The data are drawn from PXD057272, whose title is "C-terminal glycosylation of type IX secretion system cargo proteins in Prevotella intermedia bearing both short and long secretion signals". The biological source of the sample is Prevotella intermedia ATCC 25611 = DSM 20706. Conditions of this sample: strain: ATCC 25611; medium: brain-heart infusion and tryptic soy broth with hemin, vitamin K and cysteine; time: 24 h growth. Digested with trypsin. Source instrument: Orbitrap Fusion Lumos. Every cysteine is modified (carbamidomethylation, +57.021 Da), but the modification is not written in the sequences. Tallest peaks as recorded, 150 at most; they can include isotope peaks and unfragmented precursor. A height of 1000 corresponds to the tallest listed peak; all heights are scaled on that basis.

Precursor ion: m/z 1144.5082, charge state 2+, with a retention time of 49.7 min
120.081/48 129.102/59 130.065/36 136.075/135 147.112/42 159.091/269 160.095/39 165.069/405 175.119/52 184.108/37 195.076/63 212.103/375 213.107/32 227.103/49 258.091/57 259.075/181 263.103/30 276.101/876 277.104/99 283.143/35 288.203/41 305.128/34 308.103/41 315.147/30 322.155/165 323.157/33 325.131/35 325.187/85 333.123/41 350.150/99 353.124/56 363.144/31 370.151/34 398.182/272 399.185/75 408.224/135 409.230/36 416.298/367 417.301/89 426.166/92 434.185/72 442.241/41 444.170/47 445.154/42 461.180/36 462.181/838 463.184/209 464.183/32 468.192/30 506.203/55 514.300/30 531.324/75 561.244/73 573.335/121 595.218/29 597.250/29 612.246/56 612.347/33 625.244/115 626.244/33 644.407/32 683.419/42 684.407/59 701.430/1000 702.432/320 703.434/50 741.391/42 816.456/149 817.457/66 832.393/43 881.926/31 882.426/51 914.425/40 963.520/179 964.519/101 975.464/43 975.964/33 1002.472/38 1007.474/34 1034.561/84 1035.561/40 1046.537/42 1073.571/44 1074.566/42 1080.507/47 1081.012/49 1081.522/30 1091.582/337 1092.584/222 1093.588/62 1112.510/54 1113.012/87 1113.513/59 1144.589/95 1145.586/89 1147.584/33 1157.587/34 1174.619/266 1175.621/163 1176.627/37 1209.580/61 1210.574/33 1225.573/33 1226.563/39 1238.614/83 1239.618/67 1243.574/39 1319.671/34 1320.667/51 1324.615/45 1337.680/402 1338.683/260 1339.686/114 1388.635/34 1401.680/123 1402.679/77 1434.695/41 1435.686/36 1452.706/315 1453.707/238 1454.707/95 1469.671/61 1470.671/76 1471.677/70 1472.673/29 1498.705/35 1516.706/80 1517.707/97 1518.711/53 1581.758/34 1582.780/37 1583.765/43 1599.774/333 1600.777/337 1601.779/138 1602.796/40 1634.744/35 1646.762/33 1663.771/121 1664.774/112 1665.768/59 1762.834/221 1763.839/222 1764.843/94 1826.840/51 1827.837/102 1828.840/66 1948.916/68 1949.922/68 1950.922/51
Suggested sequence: M[Oxidation]QWYFDYM[Oxidation]GAFDGLDRLK (confidence 99%)
Monoisotopic mass: 2287.0078 Da; Error: -2.6 ppm; Intensity explained: 80%; Backbone bonds with an ion: 15 of 17; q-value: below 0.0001; Neutral mass: 2287.002 Da
Fragment annotation: 147.11: y1, 416.30: y3, 531.32: y4, 644.41: y5, 701.43: y6, 816.46: y7, 963.52: y8, 1034.56: y9, 1091.58: y10, 1238.61: y11, 1401.68: y12, 1516.71: y13, 1663.77: y14, 832.39: y14^2, 1826.84: y15, 276.10: b2, 462.18: b3, 625.24: b4, 129.10: y1-H2O, 514.30: y4-NH3, 683.42: y6-H2O, 684.41: y6-NH3, 1073.57: y10-H2O, 1174.62: y11-CH4SO, 1337.68: y12-CH4SO, 1452.71: y13-CH4SO, 1498.71: y13-H2O, 1599.77: y14-CH4SO, 1646.76: y14-NH3, 1762.83: y15-CH4SO, 1948.92: y16-CH4SO, 212.10: b2-CH4SO, 258.09: b2-H2O, 259.08: b2-NH3, 398.18: b3-CH4SO, 444.17: b3-H2O, 445.15: b3-NH3, 561.24: b4-CH4SO, 434.19: a3, 597.25: a4, 1112.51: parent-CH4SO^2, 263.10: internal FD, 315.15: internal QW, 322.16: internal WY-CO, 350.15: internal WY, 426.17: internal YFD, 442.24: internal GLDR, 612.25: internal WYFD, 120.08: Imm-F, 136.08: Imm-Y, 159.09: Imm-W, 160.10: Imm-W isotope, 213.11: b2-CH4SO isotope, 277.10: b2 isotope, 323.16: internal WY-CO isotope, 399.19: b3-CH4SO isotope, 417.30: y3 isotope, 463.18: b3 isotope, 464.18: b3 2nd isotope, 626.24: b4 isotope, 702.43: y6 isotope, 703.43: y6 2nd isotope, 817.46: y7 isotope, 964.52: y8 isotope, 1035.56: y9 isotope, 1074.57: y10-H2O isotope, 1092.58: y10 isotope, 1093.59: y10 2nd isotope, 1113.01: parent-CH4SO^2 isotope, 1113.51: parent-CH4SO^2 2nd isotope, 1175.62: y11-CH4SO isotope, 1176.63: y11-CH4SO 2nd isotope, 1239.62: y11 isotope, 1338.68: y12-CH4SO isotope, 1339.69: y12-CH4SO 2nd isotope, 1402.68: y12 isotope, 1453.71: y13-CH4SO isotope, 1454.71: y13-CH4SO 2nd isotope, 1517.71: y13 isotope, 1518.71: y13 2nd isotope, 1600.78: y14-CH4SO isotope, 1601.78: y14-CH4SO 2nd isotope, 1602.80: y14-CH4SO 3rd isotope, 1664.77: y14 isotope, 1665.77: y14 2nd isotope, 1763.84: y15-CH4SO isotope, 1764.84: y15-CH4SO 2nd isotope, 1827.84: y15 isotope, 1828.84: y15 2nd isotope, 1949.92: y16-CH4SO isotope, 1950.92: y16-CH4SO 2nd isotope